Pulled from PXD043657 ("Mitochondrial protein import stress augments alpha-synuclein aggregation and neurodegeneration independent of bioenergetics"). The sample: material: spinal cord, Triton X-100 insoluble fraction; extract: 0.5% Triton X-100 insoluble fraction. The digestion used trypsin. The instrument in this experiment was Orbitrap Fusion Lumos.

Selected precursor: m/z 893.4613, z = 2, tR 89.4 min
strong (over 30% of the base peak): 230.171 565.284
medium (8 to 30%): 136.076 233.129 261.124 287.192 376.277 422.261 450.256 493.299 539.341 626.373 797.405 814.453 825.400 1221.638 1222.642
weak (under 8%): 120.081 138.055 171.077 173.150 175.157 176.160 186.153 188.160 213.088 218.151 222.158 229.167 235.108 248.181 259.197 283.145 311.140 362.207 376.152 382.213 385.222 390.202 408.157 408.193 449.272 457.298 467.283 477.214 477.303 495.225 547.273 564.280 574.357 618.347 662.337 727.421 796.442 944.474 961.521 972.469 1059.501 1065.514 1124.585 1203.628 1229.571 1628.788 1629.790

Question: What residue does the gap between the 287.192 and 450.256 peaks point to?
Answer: Taking the difference yields 163.064, in agreement with tyrosine (Y), residue mass 163.063.

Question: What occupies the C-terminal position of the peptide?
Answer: Lysine, written K.

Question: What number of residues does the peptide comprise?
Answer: Peptide length = 11 residues.

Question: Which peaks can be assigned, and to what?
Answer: 376.277 = y1 +K[TMT6plex]; 539.341 = y2 +Y; 626.373 = y3 +S; 727.421 = y4 +T; 814.453 = y5 +S; 961.521 = y6 +F; 1124.585 = y7 +Y; 1221.638 = y8 +P; 287.192 = b1 +[TMT6plex]-G; 450.256 = b2 +Y; 565.284 = b3 +D; 662.337 = b4 +P; 825.400 = b5 +Y; 972.469 = b6 +F; 1059.501 = b7 +S; 796.442 = y5-H2O; 1203.628 = y8-H2O; 547.273 = b3-H2O; 1229.571 = b9-H2O; 259.197 = a1; 422.261 = a2; 797.405 = a5; 944.474 = a6; 213.088 = internal DP; 233.129 = internal PY-CO; 235.108 = internal FS; 261.124 = internal PY; 283.145 = internal YF-CO; 311.140 = internal YF; 376.152 = internal YDP; 408.193 = internal PYF; 495.225 = internal PYFS; 120.081 = imm(F); 136.076 = imm(Y); 230.171 = tag ion; 1222.642 = y8 iso1

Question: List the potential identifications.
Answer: [TMT6plex]-GYDPYFSTSYK[TMT6plex], probability 0.99

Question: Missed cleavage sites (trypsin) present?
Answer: The peptide contains none.

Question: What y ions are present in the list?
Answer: y1, y2, y3, y4, y5, y6, y7 and y8.

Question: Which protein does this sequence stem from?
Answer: Neurofilament light polypeptide (Nefl, P08551), residues 5 to 15.

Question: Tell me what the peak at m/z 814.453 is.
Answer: m/z 814.453 is assigned as y5, that is, the last 5 residues (STSYK), charge 1+.